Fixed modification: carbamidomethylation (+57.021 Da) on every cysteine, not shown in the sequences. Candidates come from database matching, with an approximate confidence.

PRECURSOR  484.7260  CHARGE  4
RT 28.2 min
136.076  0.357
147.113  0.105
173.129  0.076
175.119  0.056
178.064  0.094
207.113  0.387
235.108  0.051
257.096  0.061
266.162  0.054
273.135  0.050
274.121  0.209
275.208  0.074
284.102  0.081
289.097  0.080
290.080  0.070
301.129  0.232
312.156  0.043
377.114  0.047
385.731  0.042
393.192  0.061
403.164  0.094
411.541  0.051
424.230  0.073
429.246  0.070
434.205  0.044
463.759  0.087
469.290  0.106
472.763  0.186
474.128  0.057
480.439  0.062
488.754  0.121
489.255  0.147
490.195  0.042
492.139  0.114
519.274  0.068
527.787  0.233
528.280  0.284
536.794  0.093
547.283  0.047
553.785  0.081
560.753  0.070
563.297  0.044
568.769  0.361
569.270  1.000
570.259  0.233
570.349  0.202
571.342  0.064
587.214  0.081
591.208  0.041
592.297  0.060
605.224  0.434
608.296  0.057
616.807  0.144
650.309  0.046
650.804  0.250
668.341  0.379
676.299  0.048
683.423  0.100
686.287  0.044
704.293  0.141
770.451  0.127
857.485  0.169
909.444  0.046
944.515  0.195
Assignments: 147.113 y1 | 275.208 y2 | 469.290 y4 | 683.423 y6 | 770.451 y7 | 385.731 y7(2+) | 857.485 y8 | 429.246 y8(2+) | 944.515 y9 | 472.763 y9(2+) | 536.794 y10(2+) | 616.807 y11(2+) | 411.541 y11(3+) | 274.121 b2 | 403.164 b3 | 490.195 b4 | 605.224 b5 | 704.293 b6 | 463.759 y9-H2O(2+) | 527.787 y10-H2O(2+) | 528.280 y10-NH3(2+) | 608.296 y11-NH3(2+) | 587.214 b5-H2O | 686.287 b6-H2O | 676.299 a6 | 377.114 internal-CES | 424.230 internal-TGHK | 492.139 internal-CESD
Potential peptides:
#1 LCESDVCQSSSLTGHKK, 0.90
Molecular formula: C77H130N24O30S2
Mass error: -4.0 ppm
Intensity explained: 40%
From protein: Zinc finger and SCAN domain-containing protein 26 (ZSCAN26, Q16670)
Position in protein: 258-274
Protein's organism: Homo sapiens

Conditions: The biological source of the sample is Homo sapiens. Recorded for this sample: strain: U2OS; treatment: untreated; time: 0 h; extract: His10-SUMO-2 conjugate purification (denaturing). The digest was prepared with trypsin. Fragmentation mode: HCD.